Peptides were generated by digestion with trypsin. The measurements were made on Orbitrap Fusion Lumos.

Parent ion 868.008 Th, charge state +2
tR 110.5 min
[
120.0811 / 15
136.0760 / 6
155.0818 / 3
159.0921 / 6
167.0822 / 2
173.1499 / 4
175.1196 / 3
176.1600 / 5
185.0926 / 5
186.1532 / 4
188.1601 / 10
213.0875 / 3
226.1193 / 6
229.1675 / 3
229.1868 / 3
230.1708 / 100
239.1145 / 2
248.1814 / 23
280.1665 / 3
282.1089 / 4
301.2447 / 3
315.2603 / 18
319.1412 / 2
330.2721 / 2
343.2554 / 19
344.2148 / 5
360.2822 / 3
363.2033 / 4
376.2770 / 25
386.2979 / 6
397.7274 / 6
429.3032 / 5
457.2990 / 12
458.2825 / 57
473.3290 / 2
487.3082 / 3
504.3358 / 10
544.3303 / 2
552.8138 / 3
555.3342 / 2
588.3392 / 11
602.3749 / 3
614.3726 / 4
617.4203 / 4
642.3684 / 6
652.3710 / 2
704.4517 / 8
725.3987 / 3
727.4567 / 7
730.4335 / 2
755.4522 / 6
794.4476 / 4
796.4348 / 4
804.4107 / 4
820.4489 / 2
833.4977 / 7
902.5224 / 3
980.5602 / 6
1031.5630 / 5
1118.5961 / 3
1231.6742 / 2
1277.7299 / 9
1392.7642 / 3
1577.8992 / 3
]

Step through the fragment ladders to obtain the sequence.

Neutral mass 1734.001 Da (precursor m/z 868.008, 2+).

y series, read from the C-terminus, starting from water plus a proton (19.018):
y1 376.2770: +357.2592 = K(+229.16)
y2 504.3358: +128.0588 = Q
y3 617.4203: +113.0845 = L/I
y4 704.4517: +87.0314 = S
y5 833.4977: +129.0460 = E
y6 980.5602: +147.0625 = F
y ion 1277.7299: +297.1697 = unidentified residues
y ion 1392.7642: +115.0343 = D
Taking the last y ion from MH+ leaves 342.24 = L/I with the terminal +229.16

b ions read from the N-terminal end; the starting point is a proton (1.007):
b1 343.2554: +342.2481 = L/I with the terminal +229.16
b2 458.2825: +115.0271 = D
b3 555.3342: +97.0517 = P
b4 642.3684: +87.0342 = S
b5 755.4522: +113.0838 = L/I
b6 902.5224: +147.0702 = F
b7 1031.5630: +129.0406 = E
b8 1118.5961: +87.0331 = S
b9 1231.6742: +113.0781 = L/I
The last b ion falls 485.32 short of MH+ minus water, which corresponds to a mass that would fit K(+229.16) + Q

The assignment is [TMT6plex]-LDPSIFESLQK[TMT6plex], and calculation gives its mass as 1733.997 Da. The steps do not tell L from I, so the letters chosen there are not shown by the ladders.

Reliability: very strong
Assignments:
120.08	imm(F)
167.08	PS-18 internal
185.09	PS internal
213.09	DP internal
230.17	whole tag
315.26	a1
343.26	b1
376.28	y1
458.28	b2
487.31	y2-17
504.34	y2
555.33	b3
614.37	a4
617.42	y3
642.37	b4
704.45	y4
727.46	a5
755.45	b5
833.50	y5
902.52	b6
980.56	y6
1031.56	b7
1118.60	b8
1231.67	b9
1277.73	y9
1392.76	y10